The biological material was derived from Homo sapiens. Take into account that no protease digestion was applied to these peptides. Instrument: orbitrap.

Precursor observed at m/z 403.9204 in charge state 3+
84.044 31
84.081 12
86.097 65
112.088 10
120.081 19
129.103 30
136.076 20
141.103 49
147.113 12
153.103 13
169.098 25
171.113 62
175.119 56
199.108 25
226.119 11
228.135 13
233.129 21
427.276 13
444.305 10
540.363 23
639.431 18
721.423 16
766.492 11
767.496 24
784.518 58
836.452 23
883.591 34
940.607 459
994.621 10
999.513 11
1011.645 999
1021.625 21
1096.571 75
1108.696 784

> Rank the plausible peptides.
TPAGVQVILRR
Assignment confidence: 99%
Other possibilities: none close

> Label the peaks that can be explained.
175.12: y1; 444.31: y3; 784.52: y6; 883.59: y7; 940.61: y8; 1011.65: y9; 1108.70: y10; 199.11: b2; 427.28: y3-NH3; 540.36: y4-NH3; 639.43: y5-NH3; 767.50: y6-NH3; 994.62: y9-NH3; 171.11: a2; 141.10: int. PA-CO; 169.10: int. PA; 226.12: int. PAG; 228.14: int. VQ; 84.04: Imm-Q-NH3; 86.10: Imm-L/I; 112.09: Imm-R-NH3
Looks chimeric with: LPYDGEFIKK, charge 3, m/z 403.89; its peaks: 147.11: y1; 721.42: y6; 836.45: y7; 999.51: y8; 1096.57: y9